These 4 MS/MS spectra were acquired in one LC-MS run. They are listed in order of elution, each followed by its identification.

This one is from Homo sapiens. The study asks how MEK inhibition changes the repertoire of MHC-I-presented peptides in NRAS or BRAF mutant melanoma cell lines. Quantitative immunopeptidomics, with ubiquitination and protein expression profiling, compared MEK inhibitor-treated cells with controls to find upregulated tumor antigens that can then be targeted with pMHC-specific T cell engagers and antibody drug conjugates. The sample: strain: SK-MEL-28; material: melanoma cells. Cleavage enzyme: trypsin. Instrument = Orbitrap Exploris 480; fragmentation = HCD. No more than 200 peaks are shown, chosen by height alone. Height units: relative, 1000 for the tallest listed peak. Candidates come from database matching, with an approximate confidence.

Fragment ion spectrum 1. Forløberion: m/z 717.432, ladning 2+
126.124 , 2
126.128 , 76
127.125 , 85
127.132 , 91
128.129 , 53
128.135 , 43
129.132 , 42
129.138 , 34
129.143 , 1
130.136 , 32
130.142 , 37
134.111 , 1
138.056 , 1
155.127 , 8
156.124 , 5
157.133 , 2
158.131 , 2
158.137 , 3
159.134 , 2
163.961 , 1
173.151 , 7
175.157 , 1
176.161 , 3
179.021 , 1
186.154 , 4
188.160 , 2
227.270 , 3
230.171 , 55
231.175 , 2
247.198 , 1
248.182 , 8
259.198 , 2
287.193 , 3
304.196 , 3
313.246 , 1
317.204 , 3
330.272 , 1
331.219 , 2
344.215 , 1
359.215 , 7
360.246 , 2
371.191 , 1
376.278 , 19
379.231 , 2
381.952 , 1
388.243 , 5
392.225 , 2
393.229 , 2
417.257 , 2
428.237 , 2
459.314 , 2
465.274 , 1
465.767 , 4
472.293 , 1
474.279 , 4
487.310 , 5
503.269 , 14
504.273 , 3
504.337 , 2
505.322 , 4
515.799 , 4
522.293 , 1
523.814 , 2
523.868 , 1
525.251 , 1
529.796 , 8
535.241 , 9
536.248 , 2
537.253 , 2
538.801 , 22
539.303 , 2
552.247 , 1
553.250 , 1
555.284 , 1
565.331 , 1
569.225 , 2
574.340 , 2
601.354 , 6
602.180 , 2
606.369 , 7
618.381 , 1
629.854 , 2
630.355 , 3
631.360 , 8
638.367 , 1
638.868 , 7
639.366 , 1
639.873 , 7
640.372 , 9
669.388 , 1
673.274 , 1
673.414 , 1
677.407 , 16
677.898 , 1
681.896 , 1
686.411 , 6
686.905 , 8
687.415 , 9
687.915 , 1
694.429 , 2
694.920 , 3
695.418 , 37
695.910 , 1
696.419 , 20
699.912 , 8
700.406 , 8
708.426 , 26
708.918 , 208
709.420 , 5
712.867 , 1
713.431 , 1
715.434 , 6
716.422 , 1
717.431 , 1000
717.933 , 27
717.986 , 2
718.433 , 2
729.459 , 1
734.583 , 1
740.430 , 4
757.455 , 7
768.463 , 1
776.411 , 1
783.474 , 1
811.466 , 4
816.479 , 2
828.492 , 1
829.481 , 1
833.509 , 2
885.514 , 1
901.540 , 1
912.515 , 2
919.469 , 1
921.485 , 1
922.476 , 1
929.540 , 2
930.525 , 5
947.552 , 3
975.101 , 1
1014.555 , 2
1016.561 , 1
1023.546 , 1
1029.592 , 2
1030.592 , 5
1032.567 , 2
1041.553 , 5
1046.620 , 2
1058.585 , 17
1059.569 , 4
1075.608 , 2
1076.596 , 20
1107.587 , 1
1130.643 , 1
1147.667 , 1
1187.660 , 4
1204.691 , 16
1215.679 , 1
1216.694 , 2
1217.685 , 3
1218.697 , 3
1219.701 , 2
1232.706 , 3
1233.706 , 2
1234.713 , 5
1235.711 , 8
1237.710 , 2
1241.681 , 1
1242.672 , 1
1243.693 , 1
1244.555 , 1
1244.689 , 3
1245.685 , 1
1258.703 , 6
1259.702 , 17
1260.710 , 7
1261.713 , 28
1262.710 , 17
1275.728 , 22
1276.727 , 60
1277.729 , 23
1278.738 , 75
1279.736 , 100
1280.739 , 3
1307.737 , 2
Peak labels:
376.278  y1+
505.322  y2+
606.369  y3+
677.407  y4+
833.509  y5+
417.257  y5++
947.552  y6+
474.279  y6++
1046.620  y7+
523.814  y7++
1147.667  y8+
574.340  y8++
287.193  b1+
388.243  b2+
487.310  b3+
601.354  b4+
757.455  b5+
379.231  b5++
828.492  b6+
929.540  b7+
465.274  b7++
1058.585  b8+
529.796  b8++
816.479  y5-NH3+
930.525  y6-NH3+
465.767  y6-NH3++
1029.592  y7-NH3+
1130.643  y8-NH3+
565.331  y8-H2O++
740.430  b5-NH3+
811.466  b6-NH3+
912.515  b7-NH3+
1041.553  b8-NH3+
259.198  a1+
360.246  a2+
459.314  a3+
729.459  a5+
1030.592  a8+
708.426  p-H2O++
708.918  p-NH3++
717.431  p++
230.171  tag ion
126.124  reporter
126.128  reporter
127.125  reporter
127.132  reporter
128.129  reporter
128.135  reporter
129.132  reporter
129.138  reporter
129.143  reporter
130.136  reporter
130.142  reporter
231.175  tag ion iso1
709.420  p-NH3++ iso1
717.933  p++ iso1
718.433  p++ iso2
First choice: (tmt)-GTVNRATEK(tmt) (0.99)
Matched intensity: 72%

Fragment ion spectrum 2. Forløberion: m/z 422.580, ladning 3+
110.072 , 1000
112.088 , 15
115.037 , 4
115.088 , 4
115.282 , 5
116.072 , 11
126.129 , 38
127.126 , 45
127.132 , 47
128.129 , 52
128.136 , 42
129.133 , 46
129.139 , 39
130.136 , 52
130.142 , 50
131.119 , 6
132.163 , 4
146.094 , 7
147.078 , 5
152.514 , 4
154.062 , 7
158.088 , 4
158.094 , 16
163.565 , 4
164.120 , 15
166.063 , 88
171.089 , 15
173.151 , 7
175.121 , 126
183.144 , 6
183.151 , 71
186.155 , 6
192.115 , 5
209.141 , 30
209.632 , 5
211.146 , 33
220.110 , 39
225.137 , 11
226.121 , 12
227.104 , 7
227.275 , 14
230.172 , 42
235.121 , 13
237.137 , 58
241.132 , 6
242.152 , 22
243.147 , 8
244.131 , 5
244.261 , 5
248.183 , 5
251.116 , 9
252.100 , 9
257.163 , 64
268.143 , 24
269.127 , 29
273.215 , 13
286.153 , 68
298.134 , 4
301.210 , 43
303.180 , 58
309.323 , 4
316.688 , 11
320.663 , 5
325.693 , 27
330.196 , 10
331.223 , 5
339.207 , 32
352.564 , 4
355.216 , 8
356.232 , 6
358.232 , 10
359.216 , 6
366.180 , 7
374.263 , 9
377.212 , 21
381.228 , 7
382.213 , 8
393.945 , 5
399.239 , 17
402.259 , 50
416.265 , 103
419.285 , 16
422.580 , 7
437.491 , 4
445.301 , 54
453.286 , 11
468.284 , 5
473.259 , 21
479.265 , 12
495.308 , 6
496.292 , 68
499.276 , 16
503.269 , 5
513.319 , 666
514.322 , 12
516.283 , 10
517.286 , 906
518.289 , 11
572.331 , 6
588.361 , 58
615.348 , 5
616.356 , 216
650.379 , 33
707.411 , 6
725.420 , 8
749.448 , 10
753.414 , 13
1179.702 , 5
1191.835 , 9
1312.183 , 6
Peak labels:
175.121  y1+
303.180  y2+
416.265  y3+
513.319  y4+
257.163  y4++
650.379  y5+
325.693  y5++
749.448  y6+
301.210  b1+
402.259  b2+
517.286  b3+
616.356  b4+
753.414  b5+
377.212  b5++
158.094  y1-NH3+
286.153  y2-NH3+
399.239  y3-NH3+
495.308  y4-H2O+
496.292  y4-NH3+
499.276  b3-H2O+
273.215  a1+
374.263  a2+
588.361  a4+
725.420  a5+
422.580  p+++
183.151  internal PL-CO
209.141  internal VH-CO
211.146  internal PL
235.121  internal HP
237.137  internal VH
242.152  internal LQ
339.207  internal PLQ
110.072  Imm-H
112.088  Imm-R-NH3
230.172  tag ion
126.129  reporter
127.126  reporter
127.132  reporter
128.129  reporter
128.136  reporter
129.133  reporter
129.139  reporter
130.136  reporter
130.142  reporter
514.322  y4+ iso1
518.289  b3+ iso1
First choice: (tmt)-ATDVHPLQR (0.99)
Matched intensity: 87%

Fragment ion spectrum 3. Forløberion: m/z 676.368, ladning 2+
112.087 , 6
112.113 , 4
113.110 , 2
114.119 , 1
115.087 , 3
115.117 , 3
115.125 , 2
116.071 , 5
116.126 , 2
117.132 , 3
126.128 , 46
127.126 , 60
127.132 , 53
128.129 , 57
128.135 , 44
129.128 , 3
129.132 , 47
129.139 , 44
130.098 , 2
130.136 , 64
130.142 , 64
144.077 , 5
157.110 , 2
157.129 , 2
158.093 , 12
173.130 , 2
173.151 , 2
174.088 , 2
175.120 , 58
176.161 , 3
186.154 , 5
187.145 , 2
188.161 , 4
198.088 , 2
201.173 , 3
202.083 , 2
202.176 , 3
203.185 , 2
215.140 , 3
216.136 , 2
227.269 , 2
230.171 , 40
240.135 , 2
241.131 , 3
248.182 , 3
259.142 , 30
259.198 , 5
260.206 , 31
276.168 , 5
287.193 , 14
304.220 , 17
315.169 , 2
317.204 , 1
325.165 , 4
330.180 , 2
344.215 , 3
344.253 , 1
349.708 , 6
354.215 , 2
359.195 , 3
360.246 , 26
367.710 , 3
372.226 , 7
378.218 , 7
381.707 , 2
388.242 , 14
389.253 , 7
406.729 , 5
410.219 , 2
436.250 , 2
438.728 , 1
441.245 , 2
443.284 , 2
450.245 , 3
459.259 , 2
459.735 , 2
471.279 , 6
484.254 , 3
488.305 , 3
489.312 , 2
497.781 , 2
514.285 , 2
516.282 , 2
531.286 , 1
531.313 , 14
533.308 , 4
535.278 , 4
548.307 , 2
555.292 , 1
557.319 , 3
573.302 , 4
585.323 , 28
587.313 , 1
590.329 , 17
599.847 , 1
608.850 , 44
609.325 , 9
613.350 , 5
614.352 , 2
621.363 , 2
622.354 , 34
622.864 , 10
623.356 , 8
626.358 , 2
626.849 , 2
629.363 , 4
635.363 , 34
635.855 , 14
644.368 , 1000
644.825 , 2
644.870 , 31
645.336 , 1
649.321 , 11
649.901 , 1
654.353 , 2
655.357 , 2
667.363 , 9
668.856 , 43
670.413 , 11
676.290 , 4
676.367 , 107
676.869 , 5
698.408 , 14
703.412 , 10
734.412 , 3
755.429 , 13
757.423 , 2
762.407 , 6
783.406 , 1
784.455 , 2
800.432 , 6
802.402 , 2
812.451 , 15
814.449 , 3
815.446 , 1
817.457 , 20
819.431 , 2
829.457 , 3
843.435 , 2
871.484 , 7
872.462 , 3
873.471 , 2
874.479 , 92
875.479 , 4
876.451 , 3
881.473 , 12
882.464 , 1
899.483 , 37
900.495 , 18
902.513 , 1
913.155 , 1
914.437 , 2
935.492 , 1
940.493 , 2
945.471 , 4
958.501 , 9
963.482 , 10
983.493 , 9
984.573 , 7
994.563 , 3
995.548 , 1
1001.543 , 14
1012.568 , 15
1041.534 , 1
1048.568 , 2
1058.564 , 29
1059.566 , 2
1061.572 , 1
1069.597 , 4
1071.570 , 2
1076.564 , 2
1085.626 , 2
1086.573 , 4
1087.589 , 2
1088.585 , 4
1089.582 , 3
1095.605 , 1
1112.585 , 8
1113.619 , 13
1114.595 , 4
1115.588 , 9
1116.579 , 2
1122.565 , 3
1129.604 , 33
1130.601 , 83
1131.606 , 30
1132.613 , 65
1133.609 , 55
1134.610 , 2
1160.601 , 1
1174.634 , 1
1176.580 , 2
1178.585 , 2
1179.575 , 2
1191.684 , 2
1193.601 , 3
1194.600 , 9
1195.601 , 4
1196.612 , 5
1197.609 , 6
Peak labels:
175.120  y1+
276.168  y2+
389.253  y3+
533.308  y5+
590.329  y6+
703.412  y7+
817.457  y8+
287.193  b1+
388.242  b2+
535.278  b3+
649.321  b4+
762.407  b5+
819.431  b6+
876.451  b7+
963.482  b8+
1076.564  b9+
157.110  y1-H2O+
158.093  y1-NH3+
259.142  y2-NH3+
372.226  y3-NH3+
459.259  y4-NH3+
516.282  y5-NH3+
573.302  y6-NH3+
800.432  y8-NH3+
900.495  y9-CH4SO+
1001.543  y10-CH4SO+
471.279  b3-CH4SO+
585.323  b4-CH4SO+
698.408  b5-CH4SO+
755.429  b6-CH4SO+
802.402  b6-NH3+
812.451  b7-CH4SO+
899.483  b8-CH4SO+
945.471  b8-H2O+
1012.568  b9-CH4SO+
1058.564  b9-H2O+
1113.619  b10-CH4SO+
259.198  a1+
360.246  a2+
734.412  a5+
935.492  a8+
1048.568  a9+
644.368  p-CH4SO++
667.363  p-H2O++
676.367  p++
112.087  Imm-R-NH3
230.171  tag ion
126.128  reporter
127.126  reporter
127.132  reporter
128.129  reporter
128.135  reporter
129.128  reporter
129.132  reporter
129.139  reporter
130.136  reporter
130.142  reporter
644.870  p-CH4SO++ iso1
676.869  p++ iso1
1059.566  b9-H2O+ iso1
First choice: (tmt)-GTM(ox)NLGGSLTR (0.90)
Matched intensity: 69%

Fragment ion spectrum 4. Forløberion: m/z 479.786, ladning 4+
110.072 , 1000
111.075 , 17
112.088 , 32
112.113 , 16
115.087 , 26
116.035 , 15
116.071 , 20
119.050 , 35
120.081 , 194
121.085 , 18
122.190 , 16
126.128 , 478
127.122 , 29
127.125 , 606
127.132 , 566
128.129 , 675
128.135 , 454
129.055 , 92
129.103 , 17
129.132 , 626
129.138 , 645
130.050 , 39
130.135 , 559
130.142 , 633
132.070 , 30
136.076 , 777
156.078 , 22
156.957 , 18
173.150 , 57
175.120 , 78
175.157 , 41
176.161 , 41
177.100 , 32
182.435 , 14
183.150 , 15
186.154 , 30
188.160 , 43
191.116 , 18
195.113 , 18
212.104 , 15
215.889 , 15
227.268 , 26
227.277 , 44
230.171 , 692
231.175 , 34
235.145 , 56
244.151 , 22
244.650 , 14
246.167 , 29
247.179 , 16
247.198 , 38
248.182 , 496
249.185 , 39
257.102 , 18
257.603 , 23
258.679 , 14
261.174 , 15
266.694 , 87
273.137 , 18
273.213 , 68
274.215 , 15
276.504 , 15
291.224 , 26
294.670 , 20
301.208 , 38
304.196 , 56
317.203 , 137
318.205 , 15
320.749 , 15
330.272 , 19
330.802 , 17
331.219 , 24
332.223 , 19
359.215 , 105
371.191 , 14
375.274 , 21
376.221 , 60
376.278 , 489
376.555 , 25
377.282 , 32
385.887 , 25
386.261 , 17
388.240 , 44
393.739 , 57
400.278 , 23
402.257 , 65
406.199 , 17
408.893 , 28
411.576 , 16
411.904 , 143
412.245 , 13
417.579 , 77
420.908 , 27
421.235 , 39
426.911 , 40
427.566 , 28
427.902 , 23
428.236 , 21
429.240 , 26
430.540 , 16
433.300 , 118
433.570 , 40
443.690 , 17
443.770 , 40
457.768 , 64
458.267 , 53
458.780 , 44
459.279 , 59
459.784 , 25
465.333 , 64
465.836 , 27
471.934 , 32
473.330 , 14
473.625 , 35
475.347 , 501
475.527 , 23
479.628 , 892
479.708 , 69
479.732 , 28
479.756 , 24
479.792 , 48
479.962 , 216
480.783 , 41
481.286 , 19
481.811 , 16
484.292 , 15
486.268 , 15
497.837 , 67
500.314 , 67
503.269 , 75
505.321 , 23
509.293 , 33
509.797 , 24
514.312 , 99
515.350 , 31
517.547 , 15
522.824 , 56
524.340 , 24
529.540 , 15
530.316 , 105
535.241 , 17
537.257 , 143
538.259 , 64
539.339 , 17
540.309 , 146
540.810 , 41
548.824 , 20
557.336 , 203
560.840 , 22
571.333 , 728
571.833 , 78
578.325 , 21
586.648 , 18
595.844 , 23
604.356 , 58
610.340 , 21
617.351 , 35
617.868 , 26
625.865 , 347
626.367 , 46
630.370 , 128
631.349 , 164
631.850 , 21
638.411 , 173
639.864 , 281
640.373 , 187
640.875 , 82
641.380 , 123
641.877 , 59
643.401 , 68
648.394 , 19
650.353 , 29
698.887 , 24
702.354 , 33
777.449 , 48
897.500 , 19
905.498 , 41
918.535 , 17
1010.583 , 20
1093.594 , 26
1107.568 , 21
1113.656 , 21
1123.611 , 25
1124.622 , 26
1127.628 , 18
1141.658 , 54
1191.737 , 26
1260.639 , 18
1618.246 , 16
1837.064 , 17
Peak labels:
376.278  y1+
475.347  y2+
638.411  y3+
388.240  y4++
301.208  b1+
402.257  b2+
630.370  b4+
393.739  b5++
457.768  b6++
514.312  b7++
1141.658  b8+
571.333  b8++
639.864  b9++
426.911  b9+++
897.500  b6-NH3+
1010.583  b7-NH3+
1124.622  b8-NH3+
631.349  b9-NH3++
273.213  a1+
1113.656  a8+
475.527  p-NH3++++
486.268  internal TLDR
110.072  Imm-H
112.088  Imm-R-NH3
136.076  Imm-Y
230.171  tag ion
126.128  reporter
127.122  reporter
127.125  reporter
127.132  reporter
128.129  reporter
128.135  reporter
129.132  reporter
129.138  reporter
130.135  reporter
130.142  reporter
111.075  Imm-H iso1
231.175  tag ion iso1
274.215  a1+ iso1
377.282  y1+ iso1
458.267  b6++ iso1
571.833  b8++ iso1
631.850  b9-NH3++ iso1
First choice: (tmt)-ATLDRQLNHYVK(tmt) (0.99)
Matched intensity: 59%